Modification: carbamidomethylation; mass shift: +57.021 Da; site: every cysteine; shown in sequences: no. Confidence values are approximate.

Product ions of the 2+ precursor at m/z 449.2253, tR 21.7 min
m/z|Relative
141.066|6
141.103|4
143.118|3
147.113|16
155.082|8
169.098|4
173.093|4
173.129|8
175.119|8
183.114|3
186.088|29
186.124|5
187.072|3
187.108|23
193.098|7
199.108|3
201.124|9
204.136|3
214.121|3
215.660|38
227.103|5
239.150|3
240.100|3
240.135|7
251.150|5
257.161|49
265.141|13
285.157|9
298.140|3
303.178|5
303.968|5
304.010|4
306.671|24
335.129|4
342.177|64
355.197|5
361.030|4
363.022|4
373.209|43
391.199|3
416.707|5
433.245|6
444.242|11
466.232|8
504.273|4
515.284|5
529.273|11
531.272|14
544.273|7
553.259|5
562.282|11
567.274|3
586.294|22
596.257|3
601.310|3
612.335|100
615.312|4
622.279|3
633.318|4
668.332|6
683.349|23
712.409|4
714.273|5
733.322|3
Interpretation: DVPGPEAGR
Estimated probability: 0.99
Modifications: none; Calculated monoisotopic mass: 896.4352 Da; Precursor error: +0.9 ppm; Share of listed intensity explained: 25%; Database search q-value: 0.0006; From protein: Mitochondrial fission process protein 1 (MTFP1, A0ABI0P6W8); Species: Bos taurus; Measured neutral mass: 896.436 Da
What each peak is: 175.119 is y1, 187.108 is a2, 265.141 is y5(2+), 298.140 is internal-PEA, 303.178 is y3, 342.177 is y7(2+), 466.232 is b5, 529.273 is y5, 586.294 is y6, 683.349 is y7

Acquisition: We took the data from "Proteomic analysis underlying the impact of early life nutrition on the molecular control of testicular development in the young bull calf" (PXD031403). Sample from Bos taurus. Sample conditions: material: testes parenchyma. The digesting enzyme was trypsin. Spectra were acquired by HCD fragmentation; the instrument was Q Exactive.